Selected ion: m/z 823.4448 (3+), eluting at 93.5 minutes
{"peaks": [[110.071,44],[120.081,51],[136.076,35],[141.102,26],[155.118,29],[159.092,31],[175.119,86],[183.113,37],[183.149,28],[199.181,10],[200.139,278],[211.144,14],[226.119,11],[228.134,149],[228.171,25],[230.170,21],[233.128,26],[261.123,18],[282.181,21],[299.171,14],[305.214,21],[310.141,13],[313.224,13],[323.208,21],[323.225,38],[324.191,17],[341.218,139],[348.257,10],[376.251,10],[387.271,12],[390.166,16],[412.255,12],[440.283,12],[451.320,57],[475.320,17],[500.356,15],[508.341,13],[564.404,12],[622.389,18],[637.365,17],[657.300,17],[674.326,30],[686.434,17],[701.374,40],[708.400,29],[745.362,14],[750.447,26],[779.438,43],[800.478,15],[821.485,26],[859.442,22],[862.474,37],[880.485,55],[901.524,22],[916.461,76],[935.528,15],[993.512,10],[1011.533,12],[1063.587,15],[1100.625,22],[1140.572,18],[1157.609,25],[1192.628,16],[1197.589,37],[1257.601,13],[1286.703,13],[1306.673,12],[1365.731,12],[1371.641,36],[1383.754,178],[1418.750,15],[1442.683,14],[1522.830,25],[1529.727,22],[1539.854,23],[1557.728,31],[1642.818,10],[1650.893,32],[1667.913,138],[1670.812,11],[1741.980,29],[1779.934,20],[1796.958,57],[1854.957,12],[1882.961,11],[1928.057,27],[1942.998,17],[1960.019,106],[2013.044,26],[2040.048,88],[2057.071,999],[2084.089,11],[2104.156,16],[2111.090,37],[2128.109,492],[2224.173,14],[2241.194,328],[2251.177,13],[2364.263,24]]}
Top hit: NLLAPYEQRPWAQTNWILVR
Certainty: near certain, 99%
Precursor error: +0.0 ppm; Protein match: E3 ubiquitin-protein ligase RNF123 (Rnf123, D3ZXK7); Protein positions: 957-976
Peak assignments:
y16 2057.07
y17 2128.11
y18 2241.19
a2 200.14
y11 1383.75
b2 228.13
b3 341.22
y13 1667.91
y15 1960.02
y16-NH3 2040.05
y1 175.12
y14 1796.96
y17-NH3 2111.09
immonium Y 136.08
y13-NH3 1650.89
immonium W 159.09
internal-PYEQR 674.33
internal-PY-CO 233.13
y12-NH3 1522.83
y12 1539.85
y9 1100.63
y7 901.52
b3-H2O 323.21
internal-LAP 282.18
y14-NH3 1779.93
internal-PY 261.12
y5 686.43
y15-NH3 1943.00
b3-NH3 324.19
internal-PYE 390.17
y6 800.48
y4 500.36
y18-NH3 2224.17
a3 313.22
y10 1286.70
b4 412.26
y3 387.27
y11-H2O 1365.73

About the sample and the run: Species: Rattus norvegicus. Conditions of this sample: material: hippocampus; time: young adult (8 weeks old at start); tmt mix: ethanol gavage and water gavage rats; fraction: 9. Cleaved with trypsin. MS/MS acquired on Q Exactive HF.